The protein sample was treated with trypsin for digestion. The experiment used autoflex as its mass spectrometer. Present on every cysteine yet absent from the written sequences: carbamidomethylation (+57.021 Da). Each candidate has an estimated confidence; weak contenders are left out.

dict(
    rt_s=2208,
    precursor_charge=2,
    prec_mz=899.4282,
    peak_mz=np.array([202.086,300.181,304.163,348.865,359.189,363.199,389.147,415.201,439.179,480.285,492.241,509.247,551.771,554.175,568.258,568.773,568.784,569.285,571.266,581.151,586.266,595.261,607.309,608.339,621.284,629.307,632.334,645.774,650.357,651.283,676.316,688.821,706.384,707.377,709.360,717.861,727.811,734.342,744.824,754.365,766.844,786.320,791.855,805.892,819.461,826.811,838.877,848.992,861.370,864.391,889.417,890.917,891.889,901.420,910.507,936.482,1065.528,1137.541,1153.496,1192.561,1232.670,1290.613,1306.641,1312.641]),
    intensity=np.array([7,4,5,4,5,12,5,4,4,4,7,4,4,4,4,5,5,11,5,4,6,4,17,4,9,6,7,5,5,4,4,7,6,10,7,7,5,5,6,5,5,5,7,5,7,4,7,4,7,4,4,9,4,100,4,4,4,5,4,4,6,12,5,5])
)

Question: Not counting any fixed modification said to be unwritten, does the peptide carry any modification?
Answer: Nope.

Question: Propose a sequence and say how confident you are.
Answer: SKFEENEDIVVMETK (0.99)

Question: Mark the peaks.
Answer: 607.309 is y5 | 706.384 is y6 | 819.461 is y7 | 791.855 is y13(2+) | 363.199 is b3 | 492.241 is b4 | 621.284 is b5 | 1290.613 is b11 | 359.189 is y3-18 | 766.844 is b13-18(2+) | 890.917 is parent-17(2+)

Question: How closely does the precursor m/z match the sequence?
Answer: That is an error of -4.7 ppm, since the calculated m/z is 899.4324.